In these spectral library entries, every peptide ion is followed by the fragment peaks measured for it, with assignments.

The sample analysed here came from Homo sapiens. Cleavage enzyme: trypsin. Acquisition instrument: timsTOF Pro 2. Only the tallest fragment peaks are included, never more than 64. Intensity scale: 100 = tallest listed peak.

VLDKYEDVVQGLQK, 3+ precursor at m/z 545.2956
(226.0990 6)
(240.1320 6)
(275.1700 13) <y2>
(388.2540 13) <y3>
(432.7080 10)
(445.2710 43) <y4>
(456.2780 6) <b4>
(483.2810 6)
(485.2820 6)
(497.3040 7)
(507.2040 7) <int(YEDV)>
(515.2910 13)
(520.2750 9) <int(LDKY)>
(531.2860 6) <b9++>
(536.2410 22)
(539.2720 6)
(555.3300 21)
(556.3120 37) <y5-NH3>
(573.3320 65) <y5>
(575.3190 13)
(580.3170 6)
(601.3310 8) <b5-H2O>
(613.3400 6)
(619.3690 6)
(633.2560 15)
(645.3330 9) <y11-NH3++>
(651.2560 9)
(652.2620 20)
(658.4140 10)
(672.3990 100) <y6>
(719.3810 6)
(748.3830 17) <b6>
(750.3280 22)
(764.3430 19)
(771.4610 23) <y7>
(789.4290 7)
(799.4090 13)
(809.3880 6)
(813.3740 7)
(818.4010 8)
(821.4010 6)
(845.3920 11) <b7-H2O>
(850.3970 11)
(863.4150 88) <b7>
(865.4110 9)
(869.4880 32)
(886.4910 25) <y8>
(892.4280 7)
(918.4480 6)
(934.4790 13) <a8>
(962.4780 63) <b8>
(1015.5480 35) <y9>
(1035.4980 6)
(1061.5480 15) <b9>
(1164.5280 5)
(1172.5229 10)
(1178.6021 16) <y10>
(1194.6920 24)
(1306.7300 33)
(1308.7410 8)
(1421.7290 69) <y12>
(1516.7980 22) <y13-H2O>
(1534.8130 34) <y13>
(1637.9600 8)
Match confidence: almost certain

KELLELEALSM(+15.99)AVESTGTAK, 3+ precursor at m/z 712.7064
(306.1140 6)
(371.2400 6)
(470.5910 7)
(484.3220 10) <b4>
(506.2490 9)
(518.5890 9)
(520.3020 7) <b9++>
(544.2370 6)
(547.9360 7)
(549.2570 8) <y11++>
(552.6360 6)
(559.3190 7)
(564.3010 24) <y6>
(606.8650 7)
(614.6770 6)
(617.8900 8)
(629.2810 6)
(641.3610 10)
(651.7050 6)
(655.3490 8)
(656.8480 7)
(657.9520 7)
(669.3810 11)
(693.3420 72) <y7>
(714.3890 6)
(724.4120 6)
(726.4320 8) <b6>
(743.3590 6)
(759.7750 11)
(776.0230 6)
(792.4170 11) <y8>
(799.3550 6)
(832.9490 6)
(840.8390 6)
(855.4660 7) <b7>
(863.4490 38) <y9>
(867.4540 9)
(892.4230 6)
(902.9810 8)
(917.9670 7)
(926.5050 21) <b8>
(942.5040 6)
(946.4960 7)
(986.0650 6)
(1010.4710 19) <y10>
(1040.5900 10)
(1097.5010 14) <y11>
(1098.4449 6)
(1108.6100 6) <b10-H2O>
(1143.6240 8)
(1172.0790 7)
(1224.4320 7)
(1238.5940 7)
(1247.5940 7)
(1255.7130 6)
(1345.6940 12)
(1354.6801 12)
(1509.8820 10)
(1633.8760 12)
(1815.9189 7)
(1954.1300 13)
(2121.1589 12)
(2139.1399 100)
(2991.2241 10)
Match confidence: almost certain

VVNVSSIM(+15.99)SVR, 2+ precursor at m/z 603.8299
(199.1360 2)
(278.1110 2)
(313.1860 14) <b3>
(345.2350 1)
(358.1810 2)
(361.2170 1) <y3>
(382.2050 3)
(384.2620 3)
(401.1610 2)
(445.2930 4)
(463.7500 1)
(477.7520 1)
(499.2730 2)
(505.2610 2)
(508.2530 4) <y4>
(524.2660 2)
(546.2910 3)
(550.3110 2)
(557.3350 3) <y5-CH4SO>
(559.7840 2)
(568.3080 2) <b6-H2O>
(571.3160 2)
(586.3370 2)
(594.2980 1)
(621.3410 8) <y5>
(629.3500 1)
(640.4000 1)
(644.3800 13)
(703.3590 2)
(704.4030 6)
(708.3690 21) <y6>
(713.3860 2)
(714.3240 2)
(731.4040 32) <y7-CH4SO>
(736.3660 2)
(760.3900 2)
(778.3920 2)
(786.3740 2)
(794.4360 2)
(795.4000 100) <y7>
(796.5140 2)
(825.5040 1)
(830.4760 12) <y8-CH4SO>
(858.3780 2)
(874.4740 1)
(894.4650 40) <y8>
(903.4340 3)
(904.4430 7)
(927.4810 3)
(930.5020 2)
(944.5140 33) <y9-CH4SO>
(991.4910 7) <y9-NH3>
(1008.5070 67) <y9>
(1010.5160 3)
(1017.5490 2)
(1019.4820 3)
(1038.5699 1)
(1043.5861 3) <y10-CH4SO>
(1089.5520 4) <y10-H2O>
(1103.5081 1)
(1107.5830 5) <y10>
(1119.5630 1)
(1124.5820 4)
(1142.5830 2)
Match confidence: almost certain